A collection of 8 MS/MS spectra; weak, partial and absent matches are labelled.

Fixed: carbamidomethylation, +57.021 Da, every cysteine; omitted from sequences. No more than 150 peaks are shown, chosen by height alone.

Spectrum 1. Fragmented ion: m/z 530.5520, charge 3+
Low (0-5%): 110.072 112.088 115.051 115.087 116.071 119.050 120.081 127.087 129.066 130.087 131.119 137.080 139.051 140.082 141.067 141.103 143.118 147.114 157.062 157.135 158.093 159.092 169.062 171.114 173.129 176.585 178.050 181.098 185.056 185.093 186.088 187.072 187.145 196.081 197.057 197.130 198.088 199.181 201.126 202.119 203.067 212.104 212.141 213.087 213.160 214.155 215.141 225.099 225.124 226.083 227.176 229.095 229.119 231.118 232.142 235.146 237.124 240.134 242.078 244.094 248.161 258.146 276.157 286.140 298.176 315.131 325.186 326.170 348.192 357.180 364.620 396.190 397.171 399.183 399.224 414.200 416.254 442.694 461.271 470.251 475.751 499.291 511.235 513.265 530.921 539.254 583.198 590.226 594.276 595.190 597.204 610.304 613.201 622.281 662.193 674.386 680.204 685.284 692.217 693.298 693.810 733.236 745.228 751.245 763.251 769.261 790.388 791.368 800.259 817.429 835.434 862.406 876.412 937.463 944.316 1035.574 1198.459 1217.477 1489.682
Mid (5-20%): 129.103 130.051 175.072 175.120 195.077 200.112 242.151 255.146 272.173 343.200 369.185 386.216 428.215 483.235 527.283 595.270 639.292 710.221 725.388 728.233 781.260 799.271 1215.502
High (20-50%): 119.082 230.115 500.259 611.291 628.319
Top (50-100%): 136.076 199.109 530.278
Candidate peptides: {"DSGLSEDAYQNNPR, carrying an aluminium ion in place of three protons (+23.958 Da) at an undetermined site": "90%"}
Peak labels: 112.09 R-NH3 immonium, 136.08 Y immonium, 137.08 Y immonium iso1, 158.09 y1-NH3, 175.07 a2, 175.12 y1, 185.06 b2-H2O, 203.07 b2, 240.13 SGL-H2O internal, 242.08 b3-H2O, 255.15 y2-NH3, 258.15 SGL internal, 272.17 y2, 369.19 y3-NH3, 386.22 y3, 396.19 y6^2+, 483.24 y4-NH3, 500.26 y4, 595.19 b6-H2O, 611.29 y5-NH3, 613.20 b6, 628.32 y5, 685.28 y12-H2O^2+, 710.22 b7-H2O, 728.23 b7, 781.26 b8-H2O, 799.27 b8, 944.32 b9-H2O, 1217.48 y10

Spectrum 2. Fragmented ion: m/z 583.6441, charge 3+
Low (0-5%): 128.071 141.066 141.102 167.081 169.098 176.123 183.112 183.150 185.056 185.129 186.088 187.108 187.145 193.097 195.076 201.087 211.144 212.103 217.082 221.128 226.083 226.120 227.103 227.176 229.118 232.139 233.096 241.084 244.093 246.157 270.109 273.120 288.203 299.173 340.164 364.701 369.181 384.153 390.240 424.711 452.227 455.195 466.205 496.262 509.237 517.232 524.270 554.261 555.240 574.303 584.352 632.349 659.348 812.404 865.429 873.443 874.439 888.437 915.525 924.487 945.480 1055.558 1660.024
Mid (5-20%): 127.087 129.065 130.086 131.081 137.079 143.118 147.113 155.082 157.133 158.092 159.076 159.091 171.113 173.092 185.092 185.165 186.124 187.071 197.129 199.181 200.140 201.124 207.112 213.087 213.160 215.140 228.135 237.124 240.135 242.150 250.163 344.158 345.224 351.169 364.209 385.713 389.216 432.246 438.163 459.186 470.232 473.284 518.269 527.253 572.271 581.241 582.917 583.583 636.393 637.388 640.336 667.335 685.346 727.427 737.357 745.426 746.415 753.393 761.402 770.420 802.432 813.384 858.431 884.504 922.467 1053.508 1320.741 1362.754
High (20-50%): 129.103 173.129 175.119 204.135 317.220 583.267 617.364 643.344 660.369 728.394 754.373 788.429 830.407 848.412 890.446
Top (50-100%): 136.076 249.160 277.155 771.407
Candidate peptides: {"YLLGTENGIQGK(+43.01)DLGK": "90%"}
Monoisotopic mass: 1747.9105 Da
Cleavages seen: 9 of 15
Peak labels: 129.10 y1-H2O, 130.09 y1-NH3, 131.08 GT-CO internal, 136.08 Y immonium, 137.08 Y immonium iso1, 141.07 GT-H2O internal, 143.12 LG-CO internal, 147.11 y1, 158.09 QG-CO internal, 159.08 GT internal, 171.11 LG internal, 186.09 QG internal, 186.12 y2-H2O, 187.11 y2-NH3, 199.18 LL-CO internal, 201.12 DL-CO internal, 204.14 y2, 226.08 EN-H2O internal, 227.18 LL internal, 229.12 DL internal, 242.15 IQ internal, 244.09 EN internal, 249.16 a2, 250.16 a2 iso1, 277.16 b2, 299.17 GIQ internal, 317.22 y3, 344.16 GK(+43.01)D internal, 385.71 y7-H2O^2+, 390.24 b3, 432.25 y4, 643.34 y6-NH3, 659.35 b12^2+, 660.37 y6, 770.42 y7-H2O, 771.41 y7-NH3, 788.43 y7, 830.41 b8-H2O, 848.41 b8, 1055.56 y10-NH3

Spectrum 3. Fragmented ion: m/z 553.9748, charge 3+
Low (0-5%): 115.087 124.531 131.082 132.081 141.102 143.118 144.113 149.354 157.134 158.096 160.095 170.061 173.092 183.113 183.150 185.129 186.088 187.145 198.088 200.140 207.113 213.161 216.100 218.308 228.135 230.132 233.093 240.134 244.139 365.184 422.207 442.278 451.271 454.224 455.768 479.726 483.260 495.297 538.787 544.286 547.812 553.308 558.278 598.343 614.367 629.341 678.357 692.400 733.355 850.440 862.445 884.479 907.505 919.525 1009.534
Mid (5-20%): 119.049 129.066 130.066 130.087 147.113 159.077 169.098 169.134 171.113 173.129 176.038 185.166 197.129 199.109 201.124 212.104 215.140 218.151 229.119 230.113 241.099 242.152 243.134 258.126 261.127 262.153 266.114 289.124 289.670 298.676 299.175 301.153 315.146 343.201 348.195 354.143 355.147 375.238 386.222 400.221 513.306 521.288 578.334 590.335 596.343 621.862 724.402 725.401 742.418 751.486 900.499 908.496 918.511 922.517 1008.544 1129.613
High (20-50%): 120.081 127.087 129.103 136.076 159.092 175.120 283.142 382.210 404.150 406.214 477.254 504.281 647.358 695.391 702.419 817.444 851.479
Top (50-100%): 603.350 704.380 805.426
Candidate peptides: {"EK(+43.01)VITQLTGGLAGMAK": "75%", "(+43.01)-EKVITQLTGGLAGMAK": "15%"}
The site of the modification is ambiguous.
Peak labels (best match): 129.10 y1-H2O, 130.09 y1-NH3, 147.11 y1, 198.09 TGG-H2O internal, 200.14 y2-H2O, 201.12 y2-NH3, 216.10 TGG internal, 218.15 y2, 228.14 GGL internal, 242.15 GLA internal, 283.14 b2-H2O, 298.68 b5-H2O^2+, 299.18 GGLA internal, 301.15 b2, 343.20 ITQ internal, 382.21 b3-H2O, 400.22 b3, 406.21 y4, 477.25 y5, 495.30 b4-H2O, 513.31 b4, 590.34 y6, 596.34 b5-H2O, 647.36 y7, 704.38 y8, 724.40 b6-H2O, 725.40 b6-H2O iso1, 742.42 b6, 805.43 y9, 900.50 y10-H2O, 918.51 y10, 1129.61 y12-H2O

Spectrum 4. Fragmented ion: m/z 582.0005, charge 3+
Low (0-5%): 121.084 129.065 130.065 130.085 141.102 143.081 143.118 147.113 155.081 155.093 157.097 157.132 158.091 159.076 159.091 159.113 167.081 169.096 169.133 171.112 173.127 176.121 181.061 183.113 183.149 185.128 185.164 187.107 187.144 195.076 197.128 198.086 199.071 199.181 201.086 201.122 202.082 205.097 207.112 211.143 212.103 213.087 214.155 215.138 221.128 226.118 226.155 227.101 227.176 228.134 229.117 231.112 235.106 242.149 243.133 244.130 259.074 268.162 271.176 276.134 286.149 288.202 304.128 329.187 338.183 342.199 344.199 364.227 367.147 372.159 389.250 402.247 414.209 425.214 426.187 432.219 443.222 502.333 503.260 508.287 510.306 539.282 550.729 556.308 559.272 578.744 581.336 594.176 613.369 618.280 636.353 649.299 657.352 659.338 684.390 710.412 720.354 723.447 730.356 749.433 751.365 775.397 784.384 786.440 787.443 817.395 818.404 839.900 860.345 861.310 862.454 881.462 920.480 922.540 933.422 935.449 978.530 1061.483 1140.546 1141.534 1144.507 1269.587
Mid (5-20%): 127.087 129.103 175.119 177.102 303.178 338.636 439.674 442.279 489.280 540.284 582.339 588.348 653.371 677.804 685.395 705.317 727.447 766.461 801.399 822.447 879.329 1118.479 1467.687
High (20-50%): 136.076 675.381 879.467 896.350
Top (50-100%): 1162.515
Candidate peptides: {"GAKPK(+43.01)AGLVGFSVSNLR": "55%", "GAK(+43.01)PKAGLVGFSVSNLR": "30%"}
The site of the modification is ambiguous.
Peak labels (best match): 129.07 b2, 158.09 y1-NH3, 169.10 b4-NH3^2+, 175.12 y1, 176.12 y1 iso1, 242.15 AGL internal, 271.18 y2-NH3, 288.20 y2, 329.19 y6-H2O^2+, 402.25 y3, 489.28 y4, 508.29 b5-NH3, 510.31 PK(+43.01)AGL internal, 588.35 y5, 636.35 b7-NH3, 653.37 b7, 675.38 y6, 749.43 b8-NH3, 766.46 b8, 822.45 y7, 862.45 y8-NH3, 879.47 y8, 922.54 b10, 978.53 y9

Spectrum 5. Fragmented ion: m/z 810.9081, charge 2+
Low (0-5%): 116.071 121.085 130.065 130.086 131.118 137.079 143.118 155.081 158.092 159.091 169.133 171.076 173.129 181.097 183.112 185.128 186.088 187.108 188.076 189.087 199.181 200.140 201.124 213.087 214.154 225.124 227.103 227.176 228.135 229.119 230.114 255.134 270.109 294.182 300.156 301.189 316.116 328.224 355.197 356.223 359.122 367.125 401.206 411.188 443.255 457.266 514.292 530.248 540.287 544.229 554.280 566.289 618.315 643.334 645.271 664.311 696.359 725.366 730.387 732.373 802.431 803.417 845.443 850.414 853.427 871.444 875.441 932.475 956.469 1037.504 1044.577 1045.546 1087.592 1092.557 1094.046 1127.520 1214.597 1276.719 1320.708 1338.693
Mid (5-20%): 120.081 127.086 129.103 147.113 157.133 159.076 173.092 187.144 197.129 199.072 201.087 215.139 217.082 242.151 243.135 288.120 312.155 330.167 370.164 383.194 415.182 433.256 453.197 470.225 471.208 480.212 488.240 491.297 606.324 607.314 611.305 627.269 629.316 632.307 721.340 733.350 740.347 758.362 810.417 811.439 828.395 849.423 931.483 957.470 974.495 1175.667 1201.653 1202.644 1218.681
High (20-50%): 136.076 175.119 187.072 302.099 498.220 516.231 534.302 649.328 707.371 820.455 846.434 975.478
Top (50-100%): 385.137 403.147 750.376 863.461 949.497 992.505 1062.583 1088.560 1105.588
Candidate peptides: {"DADTLLELTDTSK(+43.01)R": "90%"}
Monoisotopic mass: 1619.8002 Da
Cleavages seen: 11 of 13
Peak labels: 158.09 y1-NH3, 159.08 a2, 171.08 TS-H2O internal, 175.12 y1, 187.07 b2, 187.14 TL-CO internal, 188.08 b2 iso1, 189.09 TS internal, 197.13 TL-H2O internal, 199.07 DT-H2O internal, 199.18 LL-CO internal, 215.14 TL internal, 217.08 DT internal, 225.12 LE-H2O internal, 227.18 LL internal, 243.14 LE internal, 270.11 ADT-H2O internal, 288.12 ADT internal, 302.10 b3, 312.16 DTL-H2O internal, 328.22 TLL internal, 330.17 DTL internal, 385.14 b4-H2O, 401.21 ADTL internal, 403.15 b4, 433.26 y3, 457.27 TLLE internal, 488.24 y8-NH3^2+, 498.22 b5-H2O, 516.23 b5, 534.30 y4, 611.31 b6-H2O, 629.32 b6, 632.31 y5-NH3, 649.33 y5, 733.35 y6-NH3, 740.35 b7-H2O, 750.38 y6, 758.36 b7, 845.44 y7-H2O, 846.43 y7-NH3, 853.43 b8-H2O, 863.46 y7, 871.44 b8, 974.50 y8-H2O, 975.48 y8-NH3, 992.51 y8, 1088.56 y9-NH3, 1105.59 y9, 1201.65 y10-NH3, 1218.68 y10

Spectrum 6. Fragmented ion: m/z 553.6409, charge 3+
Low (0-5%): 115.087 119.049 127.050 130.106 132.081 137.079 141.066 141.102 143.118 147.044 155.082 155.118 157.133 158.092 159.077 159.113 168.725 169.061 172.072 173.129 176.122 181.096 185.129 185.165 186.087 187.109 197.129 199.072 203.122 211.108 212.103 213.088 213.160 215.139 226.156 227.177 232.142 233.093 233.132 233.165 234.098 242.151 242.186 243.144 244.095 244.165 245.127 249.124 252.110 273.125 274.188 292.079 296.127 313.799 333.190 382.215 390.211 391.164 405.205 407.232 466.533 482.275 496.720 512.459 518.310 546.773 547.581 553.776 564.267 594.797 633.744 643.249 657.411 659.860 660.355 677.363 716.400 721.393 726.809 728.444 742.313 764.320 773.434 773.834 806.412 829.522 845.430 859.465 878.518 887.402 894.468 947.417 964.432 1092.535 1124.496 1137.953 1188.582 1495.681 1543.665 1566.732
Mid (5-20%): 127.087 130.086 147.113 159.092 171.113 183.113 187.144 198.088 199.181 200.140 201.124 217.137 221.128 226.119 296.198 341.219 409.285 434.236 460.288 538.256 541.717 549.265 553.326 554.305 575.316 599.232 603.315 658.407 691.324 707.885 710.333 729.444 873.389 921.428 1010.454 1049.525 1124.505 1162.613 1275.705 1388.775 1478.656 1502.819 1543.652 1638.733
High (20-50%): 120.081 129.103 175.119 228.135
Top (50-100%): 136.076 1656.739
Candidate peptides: {"INLILK(+43.01)DEKDTSAR": "80%"}
Peak labels: 158.09 y1-NH3, 175.12 y1, 176.12 y1 iso1, 200.14 a2, 211.11 b2-NH3, 228.14 b2, 333.19 y3, 341.22 b3, 434.24 y4, 538.26 y9-NH3^2+, 546.77 y9^2+, 549.27 y5, 594.80 y10-NH3^2+, 603.32 y10^2+, 659.86 y11^2+, 660.36 y11^2+ iso1, 677.36 y6, 707.89 y12-NH3^2+, 716.40 y12^2+, 806.41 y7, 921.43 y8, 1092.54 y9, 1188.58 y10-NH3

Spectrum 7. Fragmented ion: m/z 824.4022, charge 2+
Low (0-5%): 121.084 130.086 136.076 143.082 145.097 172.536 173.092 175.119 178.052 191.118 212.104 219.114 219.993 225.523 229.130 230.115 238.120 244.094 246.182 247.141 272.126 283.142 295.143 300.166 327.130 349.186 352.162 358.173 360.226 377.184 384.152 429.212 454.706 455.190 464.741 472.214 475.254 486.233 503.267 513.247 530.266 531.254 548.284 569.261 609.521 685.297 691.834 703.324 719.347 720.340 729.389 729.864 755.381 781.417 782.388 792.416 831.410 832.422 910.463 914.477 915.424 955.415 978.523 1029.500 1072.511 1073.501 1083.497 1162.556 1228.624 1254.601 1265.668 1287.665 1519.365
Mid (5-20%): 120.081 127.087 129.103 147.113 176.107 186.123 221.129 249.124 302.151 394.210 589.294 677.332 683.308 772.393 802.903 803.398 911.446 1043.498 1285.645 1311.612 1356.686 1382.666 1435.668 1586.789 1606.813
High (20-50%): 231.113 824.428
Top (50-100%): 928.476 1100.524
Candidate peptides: {"FTAGK(+43.01)GDPLENDNVK": "90%"}
Monoisotopic mass: 1646.7900 Da
Cleavages seen: 10 of 14
Peak labels: 120.08 F immonium, 121.08 F immonium iso1, 129.10 y1-H2O, 130.09 y1-NH3, 145.10 TA-CO internal, 147.11 y1, 173.09 TA internal, 212.10 TAG-H2O internal, 221.13 a2, 229.13 GK(+43.01) internal, 230.12 TAG internal, 231.11 b2-H2O, 244.09 EN internal, 246.18 y2, 249.12 b2, 300.17 AGK(+43.01) internal, 302.15 b3-H2O, 349.19 a4, 360.23 y3, 377.18 b4, 464.74 y8^2+, 475.25 y4, 513.25 y9-H2O^2+, 530.27 b10^2+, 531.25 b5-NH3, 548.28 b5, 569.26 PLEND internal, 589.29 y5, 691.83 y13-NH3^2+, 720.34 b7, 910.46 y8-H2O, 911.45 y8-NH3, 928.48 y8, 1043.50 y9, 1083.50 y10-NH3, 1100.52 y10, 1254.60 y11-NH3, 1311.61 y12-NH3, 1382.67 y13-NH3

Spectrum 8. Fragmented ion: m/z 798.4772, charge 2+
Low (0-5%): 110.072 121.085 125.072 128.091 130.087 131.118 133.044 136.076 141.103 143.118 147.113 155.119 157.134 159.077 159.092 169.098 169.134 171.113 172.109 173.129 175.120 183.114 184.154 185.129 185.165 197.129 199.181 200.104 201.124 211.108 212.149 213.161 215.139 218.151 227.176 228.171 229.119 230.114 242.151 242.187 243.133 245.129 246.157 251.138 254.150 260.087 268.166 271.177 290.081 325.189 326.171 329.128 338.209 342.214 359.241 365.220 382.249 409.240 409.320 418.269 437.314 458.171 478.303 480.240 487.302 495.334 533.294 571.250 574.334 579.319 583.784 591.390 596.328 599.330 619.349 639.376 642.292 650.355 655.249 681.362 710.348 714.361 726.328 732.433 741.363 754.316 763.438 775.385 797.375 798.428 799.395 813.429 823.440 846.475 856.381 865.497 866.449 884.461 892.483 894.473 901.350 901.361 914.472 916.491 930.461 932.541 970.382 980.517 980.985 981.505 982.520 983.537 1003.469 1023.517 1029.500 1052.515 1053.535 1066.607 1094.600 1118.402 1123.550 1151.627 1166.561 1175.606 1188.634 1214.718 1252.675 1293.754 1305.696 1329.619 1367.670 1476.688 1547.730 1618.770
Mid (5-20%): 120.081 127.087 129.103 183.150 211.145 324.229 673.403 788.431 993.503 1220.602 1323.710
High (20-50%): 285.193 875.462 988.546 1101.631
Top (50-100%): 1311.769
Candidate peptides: {"LK(+43.01)PIILSDVSGALAR": "85%"}
Monoisotopic mass: 1594.9406 Da
Cleavages seen: 12 of 14
Peak labels: 157.13 AL-CO internal, 173.13 LS-CO internal, 175.12 y1, 183.11 LS-H2O internal, 183.15 PI-CO internal, 184.15 PI-CO internal iso1, 185.13 AL internal, 199.18 II-CO internal, 201.12 LS internal, 211.15 PI internal, 212.15 PI internal iso1, 227.18 II internal, 242.15 GAL internal, 246.16 y2, 268.17 b2-NH3, 285.19 b2, 324.23 PII internal, 342.21 y3-NH3, 359.24 y3, 365.22 b3-NH3, 382.25 b3, 437.31 PIIL internal, 478.30 b4-NH3, 487.30 y5, 495.33 b4, 574.33 y6, 591.39 b5-NH3, 639.38 PIILSD internal, 673.40 y7, 788.43 y8, 875.46 y9, 988.55 y10, 1101.63 y11, 1214.72 y12, 1293.75 y13-H2O, 1311.77 y13

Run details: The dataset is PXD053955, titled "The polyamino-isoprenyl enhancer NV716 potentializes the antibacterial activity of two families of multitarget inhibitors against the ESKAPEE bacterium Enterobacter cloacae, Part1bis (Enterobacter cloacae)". The sample analysed here came from Enterobacter cloacae. Peptides were generated by digestion with trypsin. Analysis was carried out on Q Exactive Plus. These are deconvoluted peaks, so an ion of higher charge, the precursor included, can appear at its 1+ m/z.